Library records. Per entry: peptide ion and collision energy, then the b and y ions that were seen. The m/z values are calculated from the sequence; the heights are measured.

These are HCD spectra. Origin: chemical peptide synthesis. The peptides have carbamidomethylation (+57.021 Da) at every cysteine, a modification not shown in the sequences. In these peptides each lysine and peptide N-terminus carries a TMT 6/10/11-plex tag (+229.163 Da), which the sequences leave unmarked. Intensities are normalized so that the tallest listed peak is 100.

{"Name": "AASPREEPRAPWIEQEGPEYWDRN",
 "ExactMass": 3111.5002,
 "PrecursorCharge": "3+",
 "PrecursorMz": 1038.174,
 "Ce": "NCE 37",
 "mz_array": [133.061,289.162,301.207,356.719,372.244,404.189,421.240,459.276,485.761,590.268,612.338,647.857,712.430,753.331,789.423,841.473,845.965,910.486,970.516,1036.448,1039.037,1067.568,1072.003,1180.595,1412.680],
 "intensity_array": [3.0,100.0,19.0,5.0,20.0,6.0,7.0,29.0,27.0,6.0,45.0,15.0,8.0,24.0,7.0,13.0,6.0,30.0,98.0,39.0,26.0,6.0,98.0,24.0,21.0],
 "ion": ["y1","y2","b1","b5²⁺","b2","y3","b6²⁺","b3","b7²⁺","y4","b9²⁺","b10²⁺","b5","y5","b12²⁺","b6","b13²⁺","b14²⁺","b7","y8","b16²⁺","b8","y17²⁺","b19²⁺","b22²⁺"]}

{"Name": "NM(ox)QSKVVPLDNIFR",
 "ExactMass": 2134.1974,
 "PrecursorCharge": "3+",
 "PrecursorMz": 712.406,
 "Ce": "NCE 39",
 "mz_array": [175.119,322.187,344.213,437.743,532.302,549.314,581.836,631.371,664.341,715.440,758.956,777.425,793.952,822.985,850.974,874.478,973.547,1072.615],
 "intensity_array": [42.4,6.1,21.2,3.0,18.2,100.0,18.2,24.2,6.1,12.1,9.1,3.0,9.1,9.1,12.1,60.6,15.1,6.1],
 "ion": ["y1","y2","b1","y7²⁺","b5²⁺","y4","b6²⁺","b7²⁺","y5","y10²⁺","y11²⁺","y6","b10²⁺","y12²⁺","b11²⁺","y7","y8","y9"]}

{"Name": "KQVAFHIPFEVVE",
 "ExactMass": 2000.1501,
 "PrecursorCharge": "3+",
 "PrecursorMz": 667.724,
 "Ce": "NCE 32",
 "mz_array": [148.060,247.129,443.300,475.240,516.834,585.363,641.905,719.361,763.966,828.487,878.022,1032.661,1169.719,1282.804],
 "intensity_array": [5.0,10.0,3.0,1.0,14.0,100.0,79.0,1.0,2.0,9.0,3.0,3.0,1.0,1.0],
 "ion": ["y1","y2","b4²⁺","y4","b5²⁺","b6²⁺","b7²⁺","y6","b9²⁺","b10²⁺","b11²⁺","b5","b6","b7"]}